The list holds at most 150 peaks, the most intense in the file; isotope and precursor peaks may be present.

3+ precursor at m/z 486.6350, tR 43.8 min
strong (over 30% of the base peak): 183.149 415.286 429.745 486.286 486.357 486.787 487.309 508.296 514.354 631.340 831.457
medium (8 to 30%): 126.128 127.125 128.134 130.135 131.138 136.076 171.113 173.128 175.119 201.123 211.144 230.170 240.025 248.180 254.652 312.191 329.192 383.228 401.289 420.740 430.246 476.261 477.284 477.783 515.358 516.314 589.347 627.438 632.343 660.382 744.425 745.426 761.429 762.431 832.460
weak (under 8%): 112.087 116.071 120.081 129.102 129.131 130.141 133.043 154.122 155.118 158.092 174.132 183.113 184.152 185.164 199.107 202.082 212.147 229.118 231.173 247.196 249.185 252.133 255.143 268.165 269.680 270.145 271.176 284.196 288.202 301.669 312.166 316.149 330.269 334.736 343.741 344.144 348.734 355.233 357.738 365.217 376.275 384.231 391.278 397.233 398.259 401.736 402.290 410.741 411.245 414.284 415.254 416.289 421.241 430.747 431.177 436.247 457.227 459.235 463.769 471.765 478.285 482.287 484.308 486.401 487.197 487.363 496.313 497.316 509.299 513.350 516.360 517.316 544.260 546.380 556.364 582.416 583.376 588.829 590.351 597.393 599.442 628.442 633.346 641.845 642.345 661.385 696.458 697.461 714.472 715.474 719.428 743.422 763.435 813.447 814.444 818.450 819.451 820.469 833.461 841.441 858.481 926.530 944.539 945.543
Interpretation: K(tmt)GVLSLDDLIR
Posterior probability: 99%
Mods: a TMT 6/10/11-plex tag on K1; Elemental formula: C62[13C]4H117N16[15N]O19; Bond coverage: 9 of 10; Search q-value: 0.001; Observed mass: 1456.883 Da; Order not shown by the fragments: K1-G2
Peak labels:
imm. R-NH3	112.087
tag reporter	126.128
tag reporter	127.125
tag reporter	128.134
tag reporter	129.131
tag reporter	130.135
tag reporter	130.141
tag reporter	131.138
y1-NH3	158.092
LS-CO internal	173.128
LS-CO internal isotope	174.132
y1	175.119
LS-H2O internal	183.113
LS internal	201.123
LD internal	229.118
tag ion	230.170
tag ion isotope	231.173
y2-NH3	271.176
y2	288.202
SLD internal	316.149
a1	330.269
LDD internal	344.144
b5-H2O^2	348.734
b5^2	357.738
b2-NH3	398.259
y3	401.289
y3 isotope	402.290
b6^2	414.284
b2	415.286
b2 isotope	416.289
SLDD internal	431.177
LDDL internal	457.227
y8-H2O^2	463.769
b3	514.354
b3 isotope	515.358
y4	516.314
b3 2nd isotope	516.360
y4 isotope	517.316
a4	599.442
b4	627.438
b4 isotope	628.442
y5	631.340
y5 isotope	632.343
y5 2nd isotope	633.346
b5-H2O	696.458
b5-H2O isotope	697.461
b5	714.472
b5 isotope	715.474
y6	744.425
y6 isotope	745.426
y7-H2O	813.447
y7-H2O isotope	814.444
y7	831.457
y7 isotope	832.460
y7 2nd isotope	833.461
y8-H2O	926.530
y8	944.539
y8 isotope	945.543

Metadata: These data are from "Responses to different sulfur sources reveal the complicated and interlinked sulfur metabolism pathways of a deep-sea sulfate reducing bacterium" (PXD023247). Biological source: Oceanidesulfovibrio marinus. The sample: run type: fraction series; strain: CS1; material: cells. The peptides result from digestion with trypsin. MS instrument: Q Exactive Plus | fragmentation: HCD.